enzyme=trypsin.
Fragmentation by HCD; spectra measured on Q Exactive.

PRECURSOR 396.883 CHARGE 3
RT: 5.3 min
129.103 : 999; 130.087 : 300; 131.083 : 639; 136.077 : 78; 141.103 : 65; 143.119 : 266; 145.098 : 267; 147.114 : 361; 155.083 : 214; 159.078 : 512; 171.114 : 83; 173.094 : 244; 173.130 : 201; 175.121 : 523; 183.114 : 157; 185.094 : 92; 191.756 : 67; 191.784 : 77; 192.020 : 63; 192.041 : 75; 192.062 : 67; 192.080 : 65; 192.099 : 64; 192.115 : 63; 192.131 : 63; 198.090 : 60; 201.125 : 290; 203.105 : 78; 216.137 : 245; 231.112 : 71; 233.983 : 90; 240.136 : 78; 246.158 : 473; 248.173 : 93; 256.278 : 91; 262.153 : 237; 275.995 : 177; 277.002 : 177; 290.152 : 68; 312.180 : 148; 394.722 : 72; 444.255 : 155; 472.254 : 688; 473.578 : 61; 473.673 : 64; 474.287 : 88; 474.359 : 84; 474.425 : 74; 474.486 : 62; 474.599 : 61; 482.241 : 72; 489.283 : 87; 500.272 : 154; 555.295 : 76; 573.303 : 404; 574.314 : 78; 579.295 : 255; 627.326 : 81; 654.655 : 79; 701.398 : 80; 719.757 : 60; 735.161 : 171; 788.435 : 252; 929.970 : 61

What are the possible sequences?
ATEVSKTPEAR
Certainty: secure, 99%

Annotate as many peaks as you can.
145.098 a2
155.083 b2-H2O
173.094 b2
175.121 y1
246.158 y2
394.722 y7²⁺
444.255 y8²⁺
472.254 y4
555.295 y5-H2O
573.303 y5
701.398 y6
788.435 y7

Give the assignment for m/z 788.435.
The m/z 788.435 peak is y7, meaning the last 7 residues (SKTPEAR), charge 1+.

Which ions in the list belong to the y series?
y1, y2, y4, y5, y6, y7 and y8.